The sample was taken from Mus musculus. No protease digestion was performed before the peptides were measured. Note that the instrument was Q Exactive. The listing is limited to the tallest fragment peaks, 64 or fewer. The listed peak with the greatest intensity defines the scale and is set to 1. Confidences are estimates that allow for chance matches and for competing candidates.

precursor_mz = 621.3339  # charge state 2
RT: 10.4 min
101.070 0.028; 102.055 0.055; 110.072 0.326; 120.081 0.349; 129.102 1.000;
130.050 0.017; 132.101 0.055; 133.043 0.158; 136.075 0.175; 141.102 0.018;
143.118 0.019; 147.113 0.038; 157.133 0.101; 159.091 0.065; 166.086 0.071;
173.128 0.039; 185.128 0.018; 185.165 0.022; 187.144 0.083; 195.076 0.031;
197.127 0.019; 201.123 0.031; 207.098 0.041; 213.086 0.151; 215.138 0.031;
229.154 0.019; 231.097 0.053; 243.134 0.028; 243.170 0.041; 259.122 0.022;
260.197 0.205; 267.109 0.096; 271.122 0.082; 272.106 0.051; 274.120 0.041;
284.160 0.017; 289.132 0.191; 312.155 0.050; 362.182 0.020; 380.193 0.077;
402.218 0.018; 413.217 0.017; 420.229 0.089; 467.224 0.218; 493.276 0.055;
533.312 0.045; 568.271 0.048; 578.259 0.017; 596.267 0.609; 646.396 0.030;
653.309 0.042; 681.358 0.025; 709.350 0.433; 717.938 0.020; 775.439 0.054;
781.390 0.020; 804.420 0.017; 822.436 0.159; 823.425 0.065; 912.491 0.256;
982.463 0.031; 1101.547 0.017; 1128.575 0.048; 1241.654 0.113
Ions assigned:
| m/z | ion |
|---|---|
| 132.10 | y1 +L |
| 260.20 | y2 +K |
| 420.23 | y3 +C(+57.02) |
| 533.31 | y4 +L |
| 646.40 | y5 +I |
| 775.44 | y6 +E |
| 912.49 | y7 +H |
| 130.05 | b1 +(+42.01)-S |
| 231.10 | b2 +T |
| 467.22 | b4 +VH |
| 596.27 | b5 +E |
| 709.35 | b6 +I |
| 822.44 | b7 +L |
| 982.46 | b8 +C(+57.02) |
| 243.17 | y2-17 |
| 402.22 | y3-18 |
| 213.09 | b2-18 |
| 312.16 | b3-18 |
| 578.26 | b5-18 |
| 804.42 | b7-18 |
| 102.06 | a1 |
| 568.27 | a5 |
| 681.36 | a6 |
| 1241.65 | p |
| 173.13 | int. TV-28 |
| 201.12 | int. TV |
| 215.14 | int. EI-28 |
| 243.13 | int. EI |
| 267.11 | int. HE |
| 274.12 | int. LC(+57.02) |
| 289.13 | int. C(+57.02)K |
| 362.18 | int. HEI-18 |
| 380.19 | int. HEI |
| 493.28 | int. HEIL |
| 110.07 | imm. H |
| 133.04 | imm. C(cam) |
Sequence: (+42.01)-STVHEILC(+57.02)KL, 99%
Modifications: acetylation on the N-terminus and carbamidomethylation on C8; Calculated monoisotopic mass: 1240.6486 Da; Error: +3.8 ppm; Backbone bonds with an ion: 9 of 9; Precursor neutral mass: 1240.653 Da; Stretches of unproven order: none